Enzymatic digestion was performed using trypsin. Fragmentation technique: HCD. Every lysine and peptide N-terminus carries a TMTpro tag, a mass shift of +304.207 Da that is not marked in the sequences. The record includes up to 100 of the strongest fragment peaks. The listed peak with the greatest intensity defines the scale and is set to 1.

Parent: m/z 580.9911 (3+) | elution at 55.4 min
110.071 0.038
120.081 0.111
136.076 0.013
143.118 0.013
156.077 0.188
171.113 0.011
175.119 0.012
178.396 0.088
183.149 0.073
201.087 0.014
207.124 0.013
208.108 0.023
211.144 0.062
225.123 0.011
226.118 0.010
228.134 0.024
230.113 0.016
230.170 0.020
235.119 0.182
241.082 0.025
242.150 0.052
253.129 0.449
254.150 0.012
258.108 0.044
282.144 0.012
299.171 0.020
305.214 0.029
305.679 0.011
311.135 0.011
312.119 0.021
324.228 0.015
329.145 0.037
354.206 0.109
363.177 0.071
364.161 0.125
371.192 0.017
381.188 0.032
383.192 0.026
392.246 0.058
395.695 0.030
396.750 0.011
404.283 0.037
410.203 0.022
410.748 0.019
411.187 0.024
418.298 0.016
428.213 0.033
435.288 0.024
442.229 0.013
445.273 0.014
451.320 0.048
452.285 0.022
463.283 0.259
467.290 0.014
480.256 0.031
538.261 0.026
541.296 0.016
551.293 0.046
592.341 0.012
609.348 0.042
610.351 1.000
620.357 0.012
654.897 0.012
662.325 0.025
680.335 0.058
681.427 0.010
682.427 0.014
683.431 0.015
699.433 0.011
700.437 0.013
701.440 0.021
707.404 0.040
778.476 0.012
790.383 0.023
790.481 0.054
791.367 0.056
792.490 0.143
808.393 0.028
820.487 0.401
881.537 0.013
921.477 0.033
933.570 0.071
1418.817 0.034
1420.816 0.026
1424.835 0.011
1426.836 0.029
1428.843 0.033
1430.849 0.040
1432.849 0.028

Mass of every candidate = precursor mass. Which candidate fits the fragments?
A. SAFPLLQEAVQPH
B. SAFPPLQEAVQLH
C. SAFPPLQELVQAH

A, sequence SAFPLLQEAVQPH.

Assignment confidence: 99%
Identified fragments: 156.077 y1, 253.129 y2, 381.188 y3, 480.256 y4, 551.293 y5, 680.335 y6, 808.393 y7, 921.477 y8, 392.246 b1, 463.283 b2, 610.351 b3, 707.404 b4, 820.487 b5, 933.570 b6, 235.119 y2-H2O, 363.177 y3-H2O, 364.161 y3-NH3, 662.325 y6-H2O, 790.383 y7-H2O, 791.367 y7-NH3, 395.695 y7-H2O++, 445.273 b2-H2O, 592.341 b3-H2O, 435.288 a2, 792.490 a5, 143.118 internal-AV-CO, 171.113 internal-AV, 183.149 internal-PL-CO, 201.087 internal-EA, 211.144 internal-PL, 226.118 internal-QP, 228.134 internal-VQ, 230.113 internal-QE-CO, 242.150 internal-LQ, 258.108 internal-QE, 299.171 internal-AVQ, 311.135 internal-QEA-H2O, 324.228 internal-PLL, 329.145 internal-QEA, 371.192 internal-LQE, 428.213 internal-QEAV, 442.229 internal-LQEA, 452.285 internal-PLLQ, 110.071 imm H, 120.081 imm F, 305.214 whole tag